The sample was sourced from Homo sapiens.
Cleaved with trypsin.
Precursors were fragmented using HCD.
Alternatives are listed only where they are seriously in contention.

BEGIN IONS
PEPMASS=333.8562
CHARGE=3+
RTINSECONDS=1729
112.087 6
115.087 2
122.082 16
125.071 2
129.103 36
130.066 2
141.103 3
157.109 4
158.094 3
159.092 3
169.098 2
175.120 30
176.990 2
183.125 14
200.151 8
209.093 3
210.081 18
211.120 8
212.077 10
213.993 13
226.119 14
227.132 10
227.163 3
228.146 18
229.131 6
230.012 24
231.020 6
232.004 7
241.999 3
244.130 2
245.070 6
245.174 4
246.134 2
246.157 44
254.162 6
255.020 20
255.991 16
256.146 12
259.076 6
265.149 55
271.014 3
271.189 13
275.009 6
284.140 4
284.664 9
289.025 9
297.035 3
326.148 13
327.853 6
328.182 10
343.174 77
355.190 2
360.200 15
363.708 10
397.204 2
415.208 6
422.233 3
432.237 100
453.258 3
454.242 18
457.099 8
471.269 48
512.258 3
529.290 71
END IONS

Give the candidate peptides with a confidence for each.
RADKPWAR (99%)

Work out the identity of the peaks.
- R-NH3 immonium, 112.087
- y1-H2O, 157.109
- y1-NH3, 158.094
- W immonium, 159.092
- y1, 175.120
- a2, 200.151
- b2-NH3, 211.120
- b4-H2O++, 227.132
- b2, 228.146
- y2-NH3, 229.131
- internal DK, 244.130
- y2, 246.157
- internal PW-CO, 256.146
- y4++, 265.149
- internal PW, 284.140
- b5++, 284.664
- b3-NH3, 326.148
- precursor-H2O+++, 327.853
- precursor-NH3+++, 328.182
- b3, 343.174
- y3-NH3, 415.208
- y7++, 422.233
- y3, 432.237
- b4-H2O, 453.258
- b4-NH3, 454.242
- b4, 471.269
- y4-NH3, 512.258
- y4, 529.290

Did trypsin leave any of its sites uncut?
1 missed, following R1.

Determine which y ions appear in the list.
y1, y2, y3, y4 and y7.